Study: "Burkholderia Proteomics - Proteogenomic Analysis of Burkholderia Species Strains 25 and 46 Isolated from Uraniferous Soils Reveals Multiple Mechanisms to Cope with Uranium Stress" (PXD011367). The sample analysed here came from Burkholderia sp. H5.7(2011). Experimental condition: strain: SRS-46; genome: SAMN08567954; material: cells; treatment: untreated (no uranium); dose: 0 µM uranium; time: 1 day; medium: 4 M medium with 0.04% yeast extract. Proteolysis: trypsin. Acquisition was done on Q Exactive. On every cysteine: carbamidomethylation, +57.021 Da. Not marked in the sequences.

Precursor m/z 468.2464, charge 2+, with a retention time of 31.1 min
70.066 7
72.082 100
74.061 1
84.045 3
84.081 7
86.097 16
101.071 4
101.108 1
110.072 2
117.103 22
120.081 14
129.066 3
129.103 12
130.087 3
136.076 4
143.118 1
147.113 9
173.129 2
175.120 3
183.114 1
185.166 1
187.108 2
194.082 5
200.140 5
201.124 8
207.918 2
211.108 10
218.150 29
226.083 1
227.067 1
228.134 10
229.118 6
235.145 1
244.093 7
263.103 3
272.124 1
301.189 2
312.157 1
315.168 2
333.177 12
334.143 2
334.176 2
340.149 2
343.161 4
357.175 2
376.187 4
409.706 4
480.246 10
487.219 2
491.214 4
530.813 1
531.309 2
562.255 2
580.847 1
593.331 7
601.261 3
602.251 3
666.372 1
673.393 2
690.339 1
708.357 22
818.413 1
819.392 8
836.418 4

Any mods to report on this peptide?
None to report.

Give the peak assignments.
{"72.08": "imm. V", "84.05": "imm. Q-NH3", "84.08": "imm. K-NH3", "86.10": "imm. L/I", "101.07": "imm. Q", "101.11": "imm. K", "120.08": "imm. F", "129.10": "y1-H2O", "130.09": "y1-NH3", "147.11": "y1", "200.14": "a2", "201.12": "y2-NH3", "211.11": "b2-NH3", "218.15": "y2", "228.13": "b2", "229.12": "internal DL", "244.09": "internal QD", "263.10": "internal FD", "315.17": "a3", "333.18": "y3", "334.14": "internal FDA", "343.16": "b3", "357.18": "internal QDL", "376.19": "internal DLF", "409.71": "y7-H2O^2+", "480.25": "y4", "491.21": "internal DLFD", "593.33": "y5", "708.36": "y6", "818.41": "y7-H2O", "819.39": "y7-NH3", "836.42": "y7"}

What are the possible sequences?
VQDLFDAK - 99%

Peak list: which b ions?
b2 and b3.

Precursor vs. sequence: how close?
The expected m/z is 468.2453, making the error +2.4 ppm.

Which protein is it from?
Adenylosuccinate synthetase (purA, A0AA89CCQ9, Burkholderia cepacia), residues 158 to 165; the same sequence is also encoded elsewhere (other genes: 1).

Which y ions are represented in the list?
y1, y2, y3, y4, y5, y6 and y7.